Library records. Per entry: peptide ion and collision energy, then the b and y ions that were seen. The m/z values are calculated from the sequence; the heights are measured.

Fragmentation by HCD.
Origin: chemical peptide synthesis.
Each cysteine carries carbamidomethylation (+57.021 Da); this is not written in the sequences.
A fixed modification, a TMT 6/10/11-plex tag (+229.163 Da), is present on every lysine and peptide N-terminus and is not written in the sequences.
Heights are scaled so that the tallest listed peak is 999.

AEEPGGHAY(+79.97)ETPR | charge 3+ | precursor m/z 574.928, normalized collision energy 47
175.1190: 539 y1; 272.1717: 599 y2; 301.2073: 460 b1; 373.2194: 180 y3; 430.2499: 899 b2; 454.2272: 150 b7(2+); 477.1975: 60 y7(2+); 489.7458: 40 b8(2+); 502.2620: 90 y4; 534.2189: 20 y9(2+);
559.2925: 999 b3; 611.2606: 20 b9(2+); 656.3453: 100 b4; 713.3668: 280 b5; 745.2916: 130 y5; 770.3882: 509 b6; 816.3287: 280 y6; 953.3877: 20 y7; 1010.4091: 20 y8; 1067.4305: 20 y9

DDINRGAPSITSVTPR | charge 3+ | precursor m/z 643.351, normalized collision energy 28
175.1190: 184 y1; 272.1717: 237 y2; 345.1971: 237 b1; 373.2194: 66 y3; 422.2297: 539 b5(2+); 450.7405: 92 b6(2+); 460.2241: 999 b2; 479.2718: 289 y9(2+); 486.2590: 263 b7(2+); 559.3198: 145 y5;
573.3082: 131 b3; 578.3014: 131 b9(2+); 621.3517: 158 y12(2+); 634.8434: 237 b10(2+); 660.3675: 342 y6; 685.3673: 105 b11(2+); 687.3511: 79 b4; 728.8833: 250 b12(2+); 734.9152: 959 y14(2+); 773.4516: 79 y7;
778.4175: 197 b13(2+); 792.4286: 118 y15(2+); 828.9413: 381 b14(2+); 877.4677: 66 b15(2+); 957.5364: 250 y9; 1085.5950: 118 y11

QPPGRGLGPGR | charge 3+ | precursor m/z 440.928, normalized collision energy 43
165.1002: 50 y3(2+); 175.1190: 460 y1; 232.1404: 70 y2; 329.1932: 120 y3; 358.2288: 999 b1; 383.2321: 80 b5(2+); 386.2146: 350 y4; 411.7428: 40 b6(2+); 433.7514: 120 y9(2+); 455.2816: 60 b2;
468.2849: 30 b7(2+); 482.2778: 549 y10(2+); 496.7956: 270 b8(2+); 499.2987: 110 y5; 556.3202: 320 y6; 573.8327: 80 b10(2+); 609.3558: 50 b4; 866.4955: 30 y9; 963.5483: 30 y10

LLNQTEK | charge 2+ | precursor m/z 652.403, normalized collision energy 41
343.2543: 999 b1; 376.2757: 699 y1; 456.3383: 539 b2; 505.3183: 290 y2; 570.3813: 350 b3; 606.3660: 270 y3; 698.4398: 280 b4; 734.4246: 200 y4; 848.4675: 320 y5; 928.5301: 160 b6;
961.5516: 290 y6